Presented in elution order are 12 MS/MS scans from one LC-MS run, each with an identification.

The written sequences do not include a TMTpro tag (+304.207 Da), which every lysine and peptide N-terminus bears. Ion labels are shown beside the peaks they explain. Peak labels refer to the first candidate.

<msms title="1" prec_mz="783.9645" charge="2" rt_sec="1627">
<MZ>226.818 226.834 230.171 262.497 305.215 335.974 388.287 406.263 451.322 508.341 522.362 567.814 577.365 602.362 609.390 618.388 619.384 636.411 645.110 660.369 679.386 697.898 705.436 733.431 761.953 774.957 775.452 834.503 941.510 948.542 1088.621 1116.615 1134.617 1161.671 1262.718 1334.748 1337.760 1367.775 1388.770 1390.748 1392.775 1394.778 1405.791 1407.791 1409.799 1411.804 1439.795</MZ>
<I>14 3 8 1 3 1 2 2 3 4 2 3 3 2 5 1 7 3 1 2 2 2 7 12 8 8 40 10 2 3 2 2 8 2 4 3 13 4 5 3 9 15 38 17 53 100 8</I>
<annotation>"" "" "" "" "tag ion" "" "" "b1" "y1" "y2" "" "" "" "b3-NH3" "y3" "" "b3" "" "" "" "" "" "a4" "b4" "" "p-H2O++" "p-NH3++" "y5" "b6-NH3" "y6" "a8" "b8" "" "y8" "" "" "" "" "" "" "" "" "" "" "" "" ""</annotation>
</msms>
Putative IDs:
1. TGRNPQTGK, probability 99%

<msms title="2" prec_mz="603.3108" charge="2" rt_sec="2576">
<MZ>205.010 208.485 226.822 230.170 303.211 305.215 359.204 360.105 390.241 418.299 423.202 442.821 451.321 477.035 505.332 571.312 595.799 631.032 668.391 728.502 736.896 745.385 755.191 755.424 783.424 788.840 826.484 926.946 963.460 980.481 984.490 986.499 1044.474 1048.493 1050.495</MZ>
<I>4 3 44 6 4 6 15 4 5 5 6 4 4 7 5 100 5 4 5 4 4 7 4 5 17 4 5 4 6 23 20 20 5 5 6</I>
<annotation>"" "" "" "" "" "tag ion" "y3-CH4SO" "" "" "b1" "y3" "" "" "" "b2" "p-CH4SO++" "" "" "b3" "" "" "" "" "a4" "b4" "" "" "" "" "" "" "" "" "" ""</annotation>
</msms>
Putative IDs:
1. LSYDM[Oxidation]TR, probability 90%

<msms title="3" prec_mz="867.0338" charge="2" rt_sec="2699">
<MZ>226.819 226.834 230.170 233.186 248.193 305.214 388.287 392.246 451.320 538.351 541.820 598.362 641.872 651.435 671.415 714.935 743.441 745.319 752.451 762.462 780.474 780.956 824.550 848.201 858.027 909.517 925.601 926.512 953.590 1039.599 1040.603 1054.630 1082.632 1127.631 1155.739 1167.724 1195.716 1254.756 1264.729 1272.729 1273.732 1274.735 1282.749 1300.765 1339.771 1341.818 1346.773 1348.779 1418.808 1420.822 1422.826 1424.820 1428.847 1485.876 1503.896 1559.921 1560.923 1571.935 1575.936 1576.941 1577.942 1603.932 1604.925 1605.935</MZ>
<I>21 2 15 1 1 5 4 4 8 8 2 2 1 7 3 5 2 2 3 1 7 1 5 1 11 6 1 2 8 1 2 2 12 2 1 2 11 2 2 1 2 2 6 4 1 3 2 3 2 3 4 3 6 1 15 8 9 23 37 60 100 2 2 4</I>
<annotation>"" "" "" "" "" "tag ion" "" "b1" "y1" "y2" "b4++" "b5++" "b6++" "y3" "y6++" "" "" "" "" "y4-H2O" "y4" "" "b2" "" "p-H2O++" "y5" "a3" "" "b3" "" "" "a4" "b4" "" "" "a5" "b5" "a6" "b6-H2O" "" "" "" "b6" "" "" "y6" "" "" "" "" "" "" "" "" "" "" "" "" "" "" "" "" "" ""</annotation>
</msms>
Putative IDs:
1. SKEELSK, probability 95%

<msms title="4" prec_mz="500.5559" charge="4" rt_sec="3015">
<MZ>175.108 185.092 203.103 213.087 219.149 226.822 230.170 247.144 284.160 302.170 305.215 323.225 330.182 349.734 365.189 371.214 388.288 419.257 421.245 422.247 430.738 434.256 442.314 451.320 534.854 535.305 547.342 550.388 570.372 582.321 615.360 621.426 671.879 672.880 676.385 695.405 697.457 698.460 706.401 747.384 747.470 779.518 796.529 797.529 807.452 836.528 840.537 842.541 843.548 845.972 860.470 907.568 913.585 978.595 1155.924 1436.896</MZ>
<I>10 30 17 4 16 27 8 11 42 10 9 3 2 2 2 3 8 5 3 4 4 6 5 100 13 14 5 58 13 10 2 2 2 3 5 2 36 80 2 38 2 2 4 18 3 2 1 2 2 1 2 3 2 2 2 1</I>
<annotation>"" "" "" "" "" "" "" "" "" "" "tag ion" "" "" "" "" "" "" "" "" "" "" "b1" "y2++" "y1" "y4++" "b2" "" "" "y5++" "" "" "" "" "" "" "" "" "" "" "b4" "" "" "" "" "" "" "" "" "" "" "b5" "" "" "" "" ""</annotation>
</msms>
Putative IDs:
1. ETPDLAANKK, probability 99%

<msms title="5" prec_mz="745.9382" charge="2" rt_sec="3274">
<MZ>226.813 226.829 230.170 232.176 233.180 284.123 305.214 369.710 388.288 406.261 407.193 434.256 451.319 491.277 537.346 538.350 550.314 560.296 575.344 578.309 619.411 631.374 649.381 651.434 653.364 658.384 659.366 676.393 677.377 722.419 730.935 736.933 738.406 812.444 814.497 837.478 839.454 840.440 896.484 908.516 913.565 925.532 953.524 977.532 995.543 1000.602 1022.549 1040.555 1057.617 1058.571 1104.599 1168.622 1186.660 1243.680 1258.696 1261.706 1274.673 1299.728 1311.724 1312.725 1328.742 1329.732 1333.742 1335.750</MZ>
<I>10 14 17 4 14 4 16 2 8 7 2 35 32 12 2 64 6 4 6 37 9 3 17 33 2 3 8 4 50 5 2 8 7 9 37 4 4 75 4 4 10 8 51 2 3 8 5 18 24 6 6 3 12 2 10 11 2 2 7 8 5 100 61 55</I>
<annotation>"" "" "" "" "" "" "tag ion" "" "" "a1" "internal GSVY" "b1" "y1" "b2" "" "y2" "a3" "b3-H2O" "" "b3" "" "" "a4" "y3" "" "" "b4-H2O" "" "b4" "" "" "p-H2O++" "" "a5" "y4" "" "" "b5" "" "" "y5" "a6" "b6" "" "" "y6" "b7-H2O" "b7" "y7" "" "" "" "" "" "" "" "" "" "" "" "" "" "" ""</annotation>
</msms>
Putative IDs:
1. EGSVYISK, probability 99%

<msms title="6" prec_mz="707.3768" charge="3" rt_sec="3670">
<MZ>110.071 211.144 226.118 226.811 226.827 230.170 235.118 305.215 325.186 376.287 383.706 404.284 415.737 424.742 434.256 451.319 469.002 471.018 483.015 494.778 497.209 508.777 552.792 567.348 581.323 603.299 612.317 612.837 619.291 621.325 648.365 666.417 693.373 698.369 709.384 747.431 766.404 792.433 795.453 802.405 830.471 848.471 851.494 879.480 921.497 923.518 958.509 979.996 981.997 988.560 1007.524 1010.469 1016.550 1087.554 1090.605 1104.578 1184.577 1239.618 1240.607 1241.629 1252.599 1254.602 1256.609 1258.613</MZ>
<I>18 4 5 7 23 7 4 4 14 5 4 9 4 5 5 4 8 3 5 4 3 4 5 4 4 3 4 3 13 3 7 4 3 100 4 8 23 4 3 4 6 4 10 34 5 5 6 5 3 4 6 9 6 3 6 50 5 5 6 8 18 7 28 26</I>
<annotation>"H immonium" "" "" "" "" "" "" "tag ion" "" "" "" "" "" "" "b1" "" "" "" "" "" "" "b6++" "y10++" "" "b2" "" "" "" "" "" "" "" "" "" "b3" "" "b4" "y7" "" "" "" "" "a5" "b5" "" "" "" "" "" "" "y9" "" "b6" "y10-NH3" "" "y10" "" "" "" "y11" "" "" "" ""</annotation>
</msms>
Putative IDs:
1. EFQGLHPQSTFVQAAR, probability 99%

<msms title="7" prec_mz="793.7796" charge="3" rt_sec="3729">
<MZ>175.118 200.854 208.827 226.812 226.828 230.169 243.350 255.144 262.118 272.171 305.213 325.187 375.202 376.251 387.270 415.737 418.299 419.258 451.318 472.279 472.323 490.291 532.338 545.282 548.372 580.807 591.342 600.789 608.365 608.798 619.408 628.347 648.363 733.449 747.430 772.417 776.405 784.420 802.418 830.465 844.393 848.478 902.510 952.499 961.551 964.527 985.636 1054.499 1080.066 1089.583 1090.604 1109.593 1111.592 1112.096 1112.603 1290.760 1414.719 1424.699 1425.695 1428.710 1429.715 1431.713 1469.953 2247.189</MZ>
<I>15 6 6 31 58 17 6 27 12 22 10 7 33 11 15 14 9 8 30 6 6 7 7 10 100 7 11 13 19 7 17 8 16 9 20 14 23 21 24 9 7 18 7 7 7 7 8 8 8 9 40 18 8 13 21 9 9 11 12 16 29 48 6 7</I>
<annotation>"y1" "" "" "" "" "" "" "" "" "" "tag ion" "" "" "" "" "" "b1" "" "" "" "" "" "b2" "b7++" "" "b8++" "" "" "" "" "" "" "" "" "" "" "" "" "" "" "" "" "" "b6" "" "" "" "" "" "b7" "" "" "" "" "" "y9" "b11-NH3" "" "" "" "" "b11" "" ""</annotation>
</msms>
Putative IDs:
1. INDTFGHAVGDEVIKR, probability 90%
Probable second peptide in the scan: NIHDWNDLVR (2+), giving y3 at 387.270, b4 at 784.420, y6 at 802.418, y8 at 1054.499

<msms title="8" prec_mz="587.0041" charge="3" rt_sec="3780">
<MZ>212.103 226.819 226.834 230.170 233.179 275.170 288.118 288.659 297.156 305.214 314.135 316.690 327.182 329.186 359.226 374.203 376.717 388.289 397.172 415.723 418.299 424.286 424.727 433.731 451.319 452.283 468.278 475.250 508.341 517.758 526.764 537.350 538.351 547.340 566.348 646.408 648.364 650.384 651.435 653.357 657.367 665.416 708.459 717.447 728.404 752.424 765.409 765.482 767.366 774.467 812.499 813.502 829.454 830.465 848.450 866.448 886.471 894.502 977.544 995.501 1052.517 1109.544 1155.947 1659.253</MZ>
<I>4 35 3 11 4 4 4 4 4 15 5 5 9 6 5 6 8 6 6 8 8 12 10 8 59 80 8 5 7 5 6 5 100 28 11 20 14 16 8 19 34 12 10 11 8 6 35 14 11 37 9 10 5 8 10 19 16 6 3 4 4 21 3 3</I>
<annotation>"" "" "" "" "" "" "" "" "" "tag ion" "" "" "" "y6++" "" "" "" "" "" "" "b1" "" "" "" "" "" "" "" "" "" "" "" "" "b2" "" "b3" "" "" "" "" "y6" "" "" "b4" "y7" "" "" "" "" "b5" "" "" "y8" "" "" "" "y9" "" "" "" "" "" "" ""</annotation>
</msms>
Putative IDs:
1. IEVAGVGTAPNTGIR, probability 99%
Probable second peptide in the scan: FPTDTEGGLSK (3+), giving y1 at 451.319, y2 at 538.351, b3 at 650.384, y3 at 651.435, y4 at 708.459, b4 at 765.409, y5 at 765.482, b6 at 995.501, b7 at 1052.517, b8 at 1109.544

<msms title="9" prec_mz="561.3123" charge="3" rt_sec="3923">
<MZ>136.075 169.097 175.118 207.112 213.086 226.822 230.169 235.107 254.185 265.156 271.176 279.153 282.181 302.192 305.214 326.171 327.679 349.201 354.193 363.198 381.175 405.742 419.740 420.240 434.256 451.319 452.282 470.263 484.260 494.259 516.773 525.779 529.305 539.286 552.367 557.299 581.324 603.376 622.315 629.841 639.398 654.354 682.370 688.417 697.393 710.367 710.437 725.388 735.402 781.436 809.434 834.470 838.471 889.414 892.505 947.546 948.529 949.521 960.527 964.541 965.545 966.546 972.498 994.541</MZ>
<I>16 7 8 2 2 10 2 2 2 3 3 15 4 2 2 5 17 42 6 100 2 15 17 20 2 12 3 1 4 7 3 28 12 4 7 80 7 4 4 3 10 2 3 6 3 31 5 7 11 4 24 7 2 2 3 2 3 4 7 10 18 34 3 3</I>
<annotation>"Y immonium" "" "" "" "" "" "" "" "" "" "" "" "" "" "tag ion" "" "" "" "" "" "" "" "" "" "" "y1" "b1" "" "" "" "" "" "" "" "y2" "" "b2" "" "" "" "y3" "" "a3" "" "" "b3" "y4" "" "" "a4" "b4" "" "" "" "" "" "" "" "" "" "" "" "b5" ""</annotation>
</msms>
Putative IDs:
1. FEEVYASTK, probability 99%

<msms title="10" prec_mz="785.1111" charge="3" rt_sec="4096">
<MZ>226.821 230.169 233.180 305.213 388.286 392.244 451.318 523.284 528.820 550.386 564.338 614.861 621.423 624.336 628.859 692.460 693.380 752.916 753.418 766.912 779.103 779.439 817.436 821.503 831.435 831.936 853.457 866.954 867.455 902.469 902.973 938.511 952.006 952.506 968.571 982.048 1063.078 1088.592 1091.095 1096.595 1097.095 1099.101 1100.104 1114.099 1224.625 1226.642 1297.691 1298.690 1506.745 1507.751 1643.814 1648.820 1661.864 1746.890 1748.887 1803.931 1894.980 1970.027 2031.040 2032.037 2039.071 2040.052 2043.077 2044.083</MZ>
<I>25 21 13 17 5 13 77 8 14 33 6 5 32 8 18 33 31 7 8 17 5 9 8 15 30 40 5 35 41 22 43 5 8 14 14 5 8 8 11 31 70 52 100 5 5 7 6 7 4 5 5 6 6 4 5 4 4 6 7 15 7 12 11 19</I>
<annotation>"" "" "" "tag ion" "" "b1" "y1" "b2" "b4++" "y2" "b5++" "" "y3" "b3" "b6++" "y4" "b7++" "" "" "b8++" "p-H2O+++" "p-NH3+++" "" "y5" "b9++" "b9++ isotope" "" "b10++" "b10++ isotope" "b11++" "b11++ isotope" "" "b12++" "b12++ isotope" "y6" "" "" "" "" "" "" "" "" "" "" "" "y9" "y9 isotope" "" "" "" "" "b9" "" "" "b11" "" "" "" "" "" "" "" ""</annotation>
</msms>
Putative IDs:
1. SMTKAEEFEAAVK, probability 99%

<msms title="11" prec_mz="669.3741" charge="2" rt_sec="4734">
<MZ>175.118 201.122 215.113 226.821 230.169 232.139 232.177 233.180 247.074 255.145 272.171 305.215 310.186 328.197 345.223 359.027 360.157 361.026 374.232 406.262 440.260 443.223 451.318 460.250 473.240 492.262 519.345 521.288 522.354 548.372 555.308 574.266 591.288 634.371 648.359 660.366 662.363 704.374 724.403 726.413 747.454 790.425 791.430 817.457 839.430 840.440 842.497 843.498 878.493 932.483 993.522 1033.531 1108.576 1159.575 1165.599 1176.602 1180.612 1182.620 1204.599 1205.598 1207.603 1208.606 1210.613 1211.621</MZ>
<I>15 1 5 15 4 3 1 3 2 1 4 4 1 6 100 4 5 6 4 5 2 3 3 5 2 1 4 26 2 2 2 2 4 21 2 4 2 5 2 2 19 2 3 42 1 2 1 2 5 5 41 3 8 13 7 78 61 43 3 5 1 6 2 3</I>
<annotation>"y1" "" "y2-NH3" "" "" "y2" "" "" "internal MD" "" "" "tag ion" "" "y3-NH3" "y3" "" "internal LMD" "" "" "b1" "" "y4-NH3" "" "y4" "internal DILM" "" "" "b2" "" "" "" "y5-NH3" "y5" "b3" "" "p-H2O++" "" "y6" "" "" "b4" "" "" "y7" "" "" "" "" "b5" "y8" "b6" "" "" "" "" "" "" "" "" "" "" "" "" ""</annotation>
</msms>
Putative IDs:
1. TDILMDLGR, probability 99%

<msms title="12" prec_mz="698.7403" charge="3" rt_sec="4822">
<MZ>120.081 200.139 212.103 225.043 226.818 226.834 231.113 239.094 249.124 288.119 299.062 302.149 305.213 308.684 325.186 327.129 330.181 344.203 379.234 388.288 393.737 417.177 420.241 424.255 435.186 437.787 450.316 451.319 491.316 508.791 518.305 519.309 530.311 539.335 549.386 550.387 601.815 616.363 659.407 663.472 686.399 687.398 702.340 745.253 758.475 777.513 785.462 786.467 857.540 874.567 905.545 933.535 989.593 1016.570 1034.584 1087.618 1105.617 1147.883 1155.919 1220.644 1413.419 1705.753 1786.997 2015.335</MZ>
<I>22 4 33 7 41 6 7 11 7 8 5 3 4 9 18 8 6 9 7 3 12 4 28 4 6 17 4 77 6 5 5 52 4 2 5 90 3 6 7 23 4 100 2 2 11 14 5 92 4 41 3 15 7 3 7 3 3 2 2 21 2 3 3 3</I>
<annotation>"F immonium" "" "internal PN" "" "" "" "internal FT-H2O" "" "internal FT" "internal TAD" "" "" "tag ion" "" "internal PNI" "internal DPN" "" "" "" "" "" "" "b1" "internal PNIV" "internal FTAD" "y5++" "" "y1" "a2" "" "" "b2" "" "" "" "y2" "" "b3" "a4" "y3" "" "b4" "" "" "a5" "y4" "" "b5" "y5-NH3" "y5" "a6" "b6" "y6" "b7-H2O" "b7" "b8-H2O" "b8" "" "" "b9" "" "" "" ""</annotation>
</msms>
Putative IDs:
1. DVPAVFTADPNIVK, probability 99%

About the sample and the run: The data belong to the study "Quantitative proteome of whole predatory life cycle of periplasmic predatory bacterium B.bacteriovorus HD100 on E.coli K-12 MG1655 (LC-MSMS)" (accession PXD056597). Sample origin: Bdellovibrio bacteriovorus HD100. Conditions of this sample: strain: HD100 and K-12 MG1655; material: cell pellet; genotype: wild type; medium: Ca/HEPES buffer. Protease for the digest: trypsin. The data come from Orbitrap Fusion Lumos.